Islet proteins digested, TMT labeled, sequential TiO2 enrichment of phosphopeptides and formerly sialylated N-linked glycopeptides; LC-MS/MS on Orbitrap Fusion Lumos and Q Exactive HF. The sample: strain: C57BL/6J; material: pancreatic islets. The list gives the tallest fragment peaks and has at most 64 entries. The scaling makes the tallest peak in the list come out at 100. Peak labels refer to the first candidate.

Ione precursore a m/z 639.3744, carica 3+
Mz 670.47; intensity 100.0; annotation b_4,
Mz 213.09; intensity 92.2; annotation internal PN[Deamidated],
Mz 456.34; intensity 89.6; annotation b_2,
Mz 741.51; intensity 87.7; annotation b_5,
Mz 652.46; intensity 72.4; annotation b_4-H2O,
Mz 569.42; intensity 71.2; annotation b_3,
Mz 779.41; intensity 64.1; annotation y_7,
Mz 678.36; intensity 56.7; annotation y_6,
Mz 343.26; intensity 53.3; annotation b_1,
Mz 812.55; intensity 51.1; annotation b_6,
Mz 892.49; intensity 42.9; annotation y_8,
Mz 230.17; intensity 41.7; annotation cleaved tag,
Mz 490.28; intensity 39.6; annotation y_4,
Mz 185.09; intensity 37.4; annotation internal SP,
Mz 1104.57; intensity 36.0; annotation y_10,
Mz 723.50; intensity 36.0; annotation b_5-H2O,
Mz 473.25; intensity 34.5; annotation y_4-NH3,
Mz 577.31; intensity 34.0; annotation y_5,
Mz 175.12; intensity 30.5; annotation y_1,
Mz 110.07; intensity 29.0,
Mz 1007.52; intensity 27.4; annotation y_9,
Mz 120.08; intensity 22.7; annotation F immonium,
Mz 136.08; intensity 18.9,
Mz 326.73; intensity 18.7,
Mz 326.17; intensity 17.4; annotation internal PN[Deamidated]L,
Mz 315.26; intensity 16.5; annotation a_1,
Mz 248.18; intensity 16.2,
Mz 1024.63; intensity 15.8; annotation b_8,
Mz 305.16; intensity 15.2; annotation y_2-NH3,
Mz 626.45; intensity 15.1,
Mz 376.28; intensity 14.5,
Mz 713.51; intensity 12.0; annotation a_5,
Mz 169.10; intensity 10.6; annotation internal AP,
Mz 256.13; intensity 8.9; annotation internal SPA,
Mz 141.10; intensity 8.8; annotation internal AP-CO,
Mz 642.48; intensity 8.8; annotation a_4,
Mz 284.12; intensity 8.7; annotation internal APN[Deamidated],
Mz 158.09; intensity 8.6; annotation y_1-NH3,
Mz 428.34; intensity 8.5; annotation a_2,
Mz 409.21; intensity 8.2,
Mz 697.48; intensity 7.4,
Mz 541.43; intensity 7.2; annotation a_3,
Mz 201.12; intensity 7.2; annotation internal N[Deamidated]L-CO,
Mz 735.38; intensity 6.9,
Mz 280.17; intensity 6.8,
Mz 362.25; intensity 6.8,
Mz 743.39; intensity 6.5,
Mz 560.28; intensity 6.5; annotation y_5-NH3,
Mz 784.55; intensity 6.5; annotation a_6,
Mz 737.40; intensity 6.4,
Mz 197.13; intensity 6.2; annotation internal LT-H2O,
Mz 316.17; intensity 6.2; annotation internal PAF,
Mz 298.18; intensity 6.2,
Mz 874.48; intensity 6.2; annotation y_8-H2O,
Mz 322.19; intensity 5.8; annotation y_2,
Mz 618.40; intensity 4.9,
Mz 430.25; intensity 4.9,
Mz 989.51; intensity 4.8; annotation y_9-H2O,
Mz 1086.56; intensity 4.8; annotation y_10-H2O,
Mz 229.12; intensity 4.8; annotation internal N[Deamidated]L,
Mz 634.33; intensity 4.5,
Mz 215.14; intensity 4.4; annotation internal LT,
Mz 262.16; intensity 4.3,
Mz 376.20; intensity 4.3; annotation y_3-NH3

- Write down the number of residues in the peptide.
  It contains 16 residues.

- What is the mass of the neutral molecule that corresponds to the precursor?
  Computed: 1915.101 Da. Method: (m/z − 1.00728) × 3.

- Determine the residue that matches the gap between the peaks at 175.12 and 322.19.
  Gap: 147.07 | Match: phenylalanine (F) | Residue mass: 147.07

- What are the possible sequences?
  [TMT6plex]-LLLTAAPN[Deamidated]LTTSPAFR
Estimated confidence: almost certain, 99%

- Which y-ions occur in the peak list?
  y1, y2, y4, y5, y6, y7, y8, y9 and y10.

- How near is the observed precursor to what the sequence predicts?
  +1.7 ppm, based on a calculated m/z of 639.3733.

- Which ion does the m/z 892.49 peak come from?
  Peak m/z 892.49 -> y_8: the last 8 residues (LTTSPAFR), charge 1+.